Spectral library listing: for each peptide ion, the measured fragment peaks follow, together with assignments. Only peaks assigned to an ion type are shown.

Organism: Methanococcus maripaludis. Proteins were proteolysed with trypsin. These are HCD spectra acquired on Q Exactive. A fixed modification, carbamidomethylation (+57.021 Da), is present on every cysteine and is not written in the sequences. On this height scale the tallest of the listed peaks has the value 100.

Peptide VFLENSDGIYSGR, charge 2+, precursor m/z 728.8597
102.056	6 <immonium E>
120.081	96 <immonium F>
136.076	23 <immonium Y>
158.093	7 <y1-17>
175.119	50 <y1>
215.140	26 <int LE-28>
219.150	96 <a2>
232.141	10 <y2>
233.165	17 <int FL-28>
243.135	24 <int LE>
247.145	100 <b2>
261.161	14 <int FL>
319.173	18 <y3>
357.178	10 <int LEN>
360.229	14 <b3>
390.203	11 <int FLE>
482.237	40 <y4>
595.322	7 <y5>
652.342	87 <y6>
767.369	48 <y7>
854.401	44 <y8>
950.432	8 <y9-18>
951.421	13 <y9-17>
968.445	70 <y9>
1079.476	12 <y10-18>
1080.463	14 <y10-17>
1097.488	59 <y10>
1193.539	7 <y11-17>
1210.571	49 <y11>
How sure: very high

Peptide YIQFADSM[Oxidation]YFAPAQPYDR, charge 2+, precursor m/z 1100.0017
175.119	26 <y1>
235.075	2 <int SM[Oxidation]>
242.150	6 <int IQ>
248.140	6 <int QF-28>
249.160	29 <a2>
276.135	8 <int QF>
277.155	15 <b2>
290.147	5 <y2>
297.156	4 <int PAQ>
311.139	2 <int YF>
347.172	8 <int QFA>
350.102	2 <int DSM[Oxidation]>
382.177	4 <int YFA>
389.219	2 <int IQF>
398.139	2 <int SM[Oxidation]Y>
405.214	30 <b3>
453.211	2 <y3>
462.199	6 <int QFAD>
524.289	2 <a4>
533.238	6 <y4-17>
550.263	75 <y4>
552.284	6 <b4>
623.321	4 <b5>
661.297	4 <y5-17>
672.300	3 <int PAQPYD>
678.321	9 <y5>
738.351	3 <b6>
749.360	4 <y6>
825.380	2 <b7>
829.386	5 <y7-17>
846.411	100 <y7>
899.442	2 <y8-18>
900.429	2 <y8-17>
917.449	40 <y8>
972.416	2 <b8>
1064.518	25 <y9>
1227.582	20 <y10>
1310.619	6 <y11-64>
1374.617	4 <y11>
1397.652	14 <y12-64>
1461.650	8 <y12>
1512.678	15 <y13-64>
1576.677	10 <y13>
1583.716	12 <y14-64>
1647.717	8 <y14>
1730.785	10 <y15-64>
1794.784	5 <y15>
How sure: very high

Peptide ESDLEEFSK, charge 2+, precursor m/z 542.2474
84.045	11 <immonium E-18>
84.082	15 <immonium K-17>
86.097	100 <immonium L/I>
88.040	16 <immonium D>
102.056	15 <a1>
120.081	6 <immonium F>
129.103	16 <y1-18>
130.087	6 <y1-17>
147.113	14 <y1>
189.087	9 <a2>
199.072	10 <b2-18>
201.124	15 <int DL-28>
203.066	2 <int SD>
215.139	7 <int LE-28>
216.135	6 <y2-18>
217.082	4 <b2>
229.119	5 <int DL>
234.145	30 <y2>
243.134	10 <int LE>
259.093	7 <int EE>
314.099	10 <b3-18>
332.109	3 <b3>
358.161	3 <int DLE>
372.176	2 <int LEE>
381.214	24 <y3>
427.183	5 <b4-18>
487.203	3 <int DLEE>
492.246	12 <y4-18>
510.257	25 <y4>
621.289	17 <y5-18>
639.299	42 <y5>
752.384	13 <y6>
867.409	9 <y7>
954.439	3 <y8>
How sure: very high